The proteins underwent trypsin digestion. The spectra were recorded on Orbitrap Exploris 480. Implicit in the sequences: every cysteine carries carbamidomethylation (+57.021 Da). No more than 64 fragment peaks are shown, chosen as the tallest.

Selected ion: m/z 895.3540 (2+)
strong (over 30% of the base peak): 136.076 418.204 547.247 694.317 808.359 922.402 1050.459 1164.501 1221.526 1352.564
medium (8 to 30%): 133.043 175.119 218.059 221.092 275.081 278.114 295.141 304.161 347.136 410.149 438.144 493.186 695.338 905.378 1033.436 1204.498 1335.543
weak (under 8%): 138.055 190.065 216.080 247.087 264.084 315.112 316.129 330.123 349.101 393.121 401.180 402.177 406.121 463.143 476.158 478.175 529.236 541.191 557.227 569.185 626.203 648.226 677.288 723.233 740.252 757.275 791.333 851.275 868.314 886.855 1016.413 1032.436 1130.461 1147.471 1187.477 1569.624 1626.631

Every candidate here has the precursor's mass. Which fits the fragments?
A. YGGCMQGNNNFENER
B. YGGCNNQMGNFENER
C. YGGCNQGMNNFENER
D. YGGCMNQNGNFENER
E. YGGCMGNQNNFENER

The answer is E.

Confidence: confident
Annotation: 133.043 immonium C(cam), 136.076 immonium Y, 175.119 y_1, 190.065 int GC-28, 218.059 int GC, 221.092 b_2, 275.081 int GGC, 278.114 b_3, 304.161 y_2, 349.101 int GCM, 401.180 y_3-17, 406.121 int GGCM, 410.149 a_4, 418.204 y_3, 438.144 b_4, 463.143 int CMGN, 529.236 y_4-18, 541.191 a_5, 547.247 y_4, 569.185 b_5, 626.203 b_6, 677.288 y_5-17, 694.317 y_5, 740.252 b_7, 791.333 y_6-17, 808.359 y_6, 851.275 b_8-17, 868.314 b_8, 905.378 y_7-17, 922.402 y_7, 1033.436 y_8-17, 1050.459 y_8, 1147.471 y_9-17, 1164.501 y_9, 1204.498 y_10-17, 1221.526 y_10, 1335.543 y_11-17, 1352.564 y_11, 1569.624 y_13, 1626.631 y_14